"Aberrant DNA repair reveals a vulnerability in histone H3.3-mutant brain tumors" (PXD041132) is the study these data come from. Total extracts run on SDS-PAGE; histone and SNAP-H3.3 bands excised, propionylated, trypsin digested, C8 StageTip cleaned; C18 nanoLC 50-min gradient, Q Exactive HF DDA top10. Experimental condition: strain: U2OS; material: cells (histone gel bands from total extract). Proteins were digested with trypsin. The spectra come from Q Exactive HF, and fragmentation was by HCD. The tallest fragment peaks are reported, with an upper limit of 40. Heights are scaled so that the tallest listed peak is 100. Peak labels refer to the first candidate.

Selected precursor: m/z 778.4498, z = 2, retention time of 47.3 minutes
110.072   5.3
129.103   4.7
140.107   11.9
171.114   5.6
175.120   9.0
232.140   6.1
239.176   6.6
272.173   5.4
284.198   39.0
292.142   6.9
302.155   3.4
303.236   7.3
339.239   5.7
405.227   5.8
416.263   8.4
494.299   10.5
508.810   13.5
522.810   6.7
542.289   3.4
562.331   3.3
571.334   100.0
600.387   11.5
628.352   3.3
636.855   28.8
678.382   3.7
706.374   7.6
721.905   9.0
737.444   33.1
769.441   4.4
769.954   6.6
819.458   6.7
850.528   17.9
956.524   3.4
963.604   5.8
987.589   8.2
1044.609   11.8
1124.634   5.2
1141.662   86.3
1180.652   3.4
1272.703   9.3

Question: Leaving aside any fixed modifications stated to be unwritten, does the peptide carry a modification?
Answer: Yes. Mods: propionylation on K10 and propionylation on K11.

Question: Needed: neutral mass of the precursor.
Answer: The value is 1554.885 Da, the product of (m/z − 1.00728) and 2.

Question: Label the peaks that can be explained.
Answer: 175.120 -> y_1, 232.140 -> y_2, 416.263 -> y_3, 600.387 -> y_4, 737.444 -> y_5, 850.528 -> y_6, 987.589 -> y_7, 494.299 -> y_7^2+, 1044.609 -> y_8, 522.810 -> y_8^2+, 1141.662 -> y_9, 571.334 -> y_9^2+, 1272.703 -> y_10, 636.855 -> y_10^2+, 721.905 -> y_12^2+, 171.114 -> b_2, 284.198 -> b_3, 706.374 -> b_7, 819.458 -> b_8, 956.524 -> b_9, 1124.634 -> y_9-NH3, 678.382 -> a_7, 769.441 -> precursor-H2O^2+, 292.142 -> internal PGH, 302.155 -> internal GIM, 405.227 -> internal PGHI, 542.289 -> internal PGHIH, 110.072 -> imm. H

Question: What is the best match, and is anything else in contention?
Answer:
1. IGIMPGHIHK[Propionyl]K[Propionyl]GR - 90%